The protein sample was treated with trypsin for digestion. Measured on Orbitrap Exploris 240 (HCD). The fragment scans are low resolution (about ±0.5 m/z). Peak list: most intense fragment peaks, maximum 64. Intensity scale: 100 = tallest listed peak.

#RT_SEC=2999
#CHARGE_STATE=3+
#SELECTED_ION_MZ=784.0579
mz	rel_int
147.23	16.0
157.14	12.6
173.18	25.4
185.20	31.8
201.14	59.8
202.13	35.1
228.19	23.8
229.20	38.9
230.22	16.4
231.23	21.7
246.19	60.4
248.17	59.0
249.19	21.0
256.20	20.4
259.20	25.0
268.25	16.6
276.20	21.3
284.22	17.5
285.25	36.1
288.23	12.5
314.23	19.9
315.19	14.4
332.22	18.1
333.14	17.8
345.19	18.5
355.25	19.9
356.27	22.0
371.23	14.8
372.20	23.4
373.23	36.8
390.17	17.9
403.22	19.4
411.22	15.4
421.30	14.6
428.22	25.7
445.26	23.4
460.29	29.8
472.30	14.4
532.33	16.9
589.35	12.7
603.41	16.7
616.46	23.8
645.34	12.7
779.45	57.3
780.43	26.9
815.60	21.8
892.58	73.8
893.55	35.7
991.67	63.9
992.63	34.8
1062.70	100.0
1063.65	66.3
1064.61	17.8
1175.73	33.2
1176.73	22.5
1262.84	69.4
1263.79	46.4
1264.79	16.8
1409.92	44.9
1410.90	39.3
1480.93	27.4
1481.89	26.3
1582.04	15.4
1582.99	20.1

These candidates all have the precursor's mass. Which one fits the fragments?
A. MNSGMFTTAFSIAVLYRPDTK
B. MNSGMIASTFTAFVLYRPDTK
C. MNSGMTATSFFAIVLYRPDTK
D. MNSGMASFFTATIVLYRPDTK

Candidate A. How many b and y ions does each candidate match? 17 for A, 12 for B, 12 for C and 12 for D.

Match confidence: firm, 99%
Fragment annotation:
147.23: y1
248.17: y2
460.29: y4
616.46: y5
779.45: y6
892.58: y7
991.67: y8
1062.70: y9
1175.73: y10
1262.84: y11
1409.92: y12
1480.93: y13
1582.04: y14
246.19: b2
390.17: b4
345.19: y3-H2O
228.19: b2-H2O
229.20: b2-NH3
372.20: b4-H2O
373.23: b4-NH3
780.43: y6 M+1
893.55: y7 M+1
992.63: y8 M+1
1063.65: y9 M+1
1176.73: y10 M+1
1263.79: y11 M+1
1410.90: y12 M+1
1481.89: y13 M+1